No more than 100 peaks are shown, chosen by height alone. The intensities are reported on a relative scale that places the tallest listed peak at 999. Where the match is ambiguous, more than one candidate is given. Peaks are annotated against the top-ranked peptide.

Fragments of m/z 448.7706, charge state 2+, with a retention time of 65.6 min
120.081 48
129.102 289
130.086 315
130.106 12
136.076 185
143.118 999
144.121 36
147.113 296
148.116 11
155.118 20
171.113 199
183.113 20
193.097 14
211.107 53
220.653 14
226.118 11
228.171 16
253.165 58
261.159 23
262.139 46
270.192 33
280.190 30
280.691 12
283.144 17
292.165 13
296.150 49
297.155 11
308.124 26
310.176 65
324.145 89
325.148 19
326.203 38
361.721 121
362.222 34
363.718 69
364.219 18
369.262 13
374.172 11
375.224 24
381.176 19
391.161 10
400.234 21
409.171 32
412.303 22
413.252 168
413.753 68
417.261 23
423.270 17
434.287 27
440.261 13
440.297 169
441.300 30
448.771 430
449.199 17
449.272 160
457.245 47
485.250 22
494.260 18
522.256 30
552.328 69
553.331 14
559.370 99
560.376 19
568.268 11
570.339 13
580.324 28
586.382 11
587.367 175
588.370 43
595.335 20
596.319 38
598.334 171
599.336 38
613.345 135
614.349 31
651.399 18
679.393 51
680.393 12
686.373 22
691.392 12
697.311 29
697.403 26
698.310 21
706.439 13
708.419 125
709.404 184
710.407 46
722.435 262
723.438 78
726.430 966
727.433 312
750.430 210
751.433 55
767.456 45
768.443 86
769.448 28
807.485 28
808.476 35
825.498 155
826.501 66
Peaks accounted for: 147.113 y1 +K, 310.176 y2 +Y, 457.245 y3 +F, 613.345 y4 +R, 726.430 y5 +L, 363.718 y5^2+, 825.498 y6 +V, 413.252 y6^2+, 171.113 b2 +AV, 440.297 b4 +LR, 220.653 b4^2+, 587.367 b5 +F, 750.430 b6 +Y, 129.102 y1-18, 130.086 y1-17, 292.165 y2-18, 595.335 y4-18, 596.319 y4-17, 709.404 y5-17, 808.476 y6-17, 423.270 b4-17, 570.339 b5-17, 143.118 a2, 412.303 a4, 559.370 a5, 722.435 a6, 440.261 precursor-17^2+, 448.771 precursor^2+, 270.192 internal LR, 369.262 internal VLR, 417.261 internal LRF, 580.324 internal LRFY, 120.081 immonium F, 136.076 immonium Y, 130.106 y1-18 M+1, 144.121 a2 M+1, 148.116 y1 M+1, 364.219 y5^2+ M+1, 413.753 y6^2+ M+1, 441.300 b4 M+1, 449.272 precursor^2+ M+1, 560.376 a5 M+1, 588.370 b5 M+1, 614.349 y4 M+1, 710.407 y5-17 M+1, 723.438 a6 M+1, 727.433 y5 M+1, 751.433 b6 M+1, 826.501 y6 M+1
Peptide candidates:
1. AVLRFYK	99%
Modified residues: none | Chemical formula: C44H69N11O9 | Monoisotopic mass: 895.5280 Da | Precursor mass error: -1.5 ppm | Matched intensity: 79% | Bonds covered: 6 of 6 | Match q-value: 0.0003 | Peptide ends: one end was not made by the enzyme | Order not shown by the fragments: none

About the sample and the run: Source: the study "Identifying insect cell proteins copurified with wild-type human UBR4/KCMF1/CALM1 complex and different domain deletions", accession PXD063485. Organism(s): Trichoplusia ni. Conditions of this sample: strain: High Five cells; material: purified recombinant human UBR4/KCMF1/CALM1 complex with copurified insect proteins; extract: HisTrap affinity and size-exclusion purification. Digestion protease: trypsin. Note that the data were acquired on Orbitrap Exploris 480 with HCD fragmentation.